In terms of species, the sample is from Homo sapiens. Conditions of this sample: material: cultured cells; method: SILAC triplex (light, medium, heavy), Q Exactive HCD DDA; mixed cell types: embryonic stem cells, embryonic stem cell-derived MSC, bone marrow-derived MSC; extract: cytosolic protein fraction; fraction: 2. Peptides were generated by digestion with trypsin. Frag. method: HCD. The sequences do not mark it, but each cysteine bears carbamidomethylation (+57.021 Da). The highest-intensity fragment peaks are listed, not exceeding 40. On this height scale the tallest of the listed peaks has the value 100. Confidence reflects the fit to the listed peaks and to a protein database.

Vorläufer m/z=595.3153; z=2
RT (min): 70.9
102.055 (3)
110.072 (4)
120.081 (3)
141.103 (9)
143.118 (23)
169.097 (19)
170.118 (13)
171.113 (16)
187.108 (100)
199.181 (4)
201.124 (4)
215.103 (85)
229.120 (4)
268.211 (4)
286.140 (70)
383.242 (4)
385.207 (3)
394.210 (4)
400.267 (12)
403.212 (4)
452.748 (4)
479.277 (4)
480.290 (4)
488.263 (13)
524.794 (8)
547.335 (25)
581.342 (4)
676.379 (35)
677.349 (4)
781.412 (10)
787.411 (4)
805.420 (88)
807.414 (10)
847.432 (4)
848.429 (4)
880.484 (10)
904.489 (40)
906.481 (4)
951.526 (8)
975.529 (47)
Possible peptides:
* DVAVEEFPRK [very high, 99%]
Modified residues: none; Chemical formula: C53H84N14O17; Theoretical neutral mass: 1188.6139 Da; Taxon: Homo sapiens
Interpreted peaks:
- 400.27: y3
- 547.34: y4
- 676.38: y5
- 805.42: y6
- 403.21: y6++
- 904.49: y7
- 452.75: y7++
- 975.53: y8
- 488.26: y8++
- 215.10: b2
- 286.14: b3
- 385.21: b4
- 383.24: y3-NH3
- 787.41: y6-H2O
- 394.21: y6-H2O++
- 187.11: a2
- 143.12: VA-CO internal
- 171.11: VA internal
- 201.12: VE-CO internal
- 229.12: VE internal
- 102.06: E immonium
- 120.08: F immonium